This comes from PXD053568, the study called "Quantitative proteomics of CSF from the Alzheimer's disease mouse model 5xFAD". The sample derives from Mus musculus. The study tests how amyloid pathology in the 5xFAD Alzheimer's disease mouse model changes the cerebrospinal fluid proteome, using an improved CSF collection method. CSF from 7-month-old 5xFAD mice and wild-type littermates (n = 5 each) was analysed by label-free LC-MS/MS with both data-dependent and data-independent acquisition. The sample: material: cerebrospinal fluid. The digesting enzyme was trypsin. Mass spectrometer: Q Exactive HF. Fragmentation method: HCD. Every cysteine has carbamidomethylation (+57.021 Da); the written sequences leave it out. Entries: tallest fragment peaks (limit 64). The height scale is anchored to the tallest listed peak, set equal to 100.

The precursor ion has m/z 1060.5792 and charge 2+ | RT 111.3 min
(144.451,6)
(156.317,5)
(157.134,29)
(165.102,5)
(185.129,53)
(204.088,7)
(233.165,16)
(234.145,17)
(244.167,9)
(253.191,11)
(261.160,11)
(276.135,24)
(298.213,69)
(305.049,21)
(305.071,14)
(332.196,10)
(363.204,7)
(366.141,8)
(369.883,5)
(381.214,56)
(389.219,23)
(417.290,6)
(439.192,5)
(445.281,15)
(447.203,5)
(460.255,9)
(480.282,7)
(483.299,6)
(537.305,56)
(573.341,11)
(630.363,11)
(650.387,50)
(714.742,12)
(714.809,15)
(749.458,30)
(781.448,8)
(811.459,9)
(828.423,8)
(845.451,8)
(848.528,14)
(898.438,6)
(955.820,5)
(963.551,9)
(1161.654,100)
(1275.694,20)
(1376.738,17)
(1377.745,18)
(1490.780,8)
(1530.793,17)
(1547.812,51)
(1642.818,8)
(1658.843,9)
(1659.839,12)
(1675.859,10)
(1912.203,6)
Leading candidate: AIIFQGNTNPTDVVLGVFSK
How sure: 0.99
Modifications: none
Elemental formula: C97H154N24O29
Error: +5.9 ppm
Matched intensity: 80%
Bonds covered: 16 of 19
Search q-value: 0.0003
Protein: Neuropilin-1 (Nrp1, P97333)
Order not fixed by the main ion series: A1-I2, P10-T11, S19-K20
Peak identities:
(144.451,6) ?
(156.317,5) ?
(157.134,29) a2
(165.102,5) ?
(185.129,53) b2
(204.088,7) ?
(233.165,16) int. IF-CO
(234.145,17) y2
(244.167,9) ?
(253.191,11) ?
(261.160,11) int. IF
(276.135,24) int. FQ
(298.213,69) b3
(305.049,21) ?
(305.071,14) ?
(332.196,10) ?
(363.204,7) y3-H2O
(366.141,8) ?
(369.883,5) ?
(381.214,56) y3
(389.219,23) int. IFQ
(417.290,6) ?
(439.192,5) ?
(445.281,15) b4
(447.203,5) int. FQGN
(460.255,9) ?
(480.282,7) y4
(483.299,6) ?
(537.305,56) y5
(573.341,11) b5
(630.363,11) b6
(650.387,50) y6
(714.742,12) ?
(714.809,15) ?
(749.458,30) y7
(781.448,8) ?
(811.459,9) ?
(828.423,8) b8-NH3
(845.451,8) b8
(848.528,14) y8
(898.438,6) ?
(955.820,5) ?
(963.551,9) y9
(1161.654,100) y11
(1275.694,20) y12
(1376.738,17) y13
(1377.745,18) y13 iso1
(1490.780,8) y14
(1530.793,17) y15-NH3
(1547.812,51) y15
(1642.818,8) ?
(1658.843,9) y16-NH3
(1659.839,12) y16-NH3 iso1
(1675.859,10) y16
(1912.203,6) ?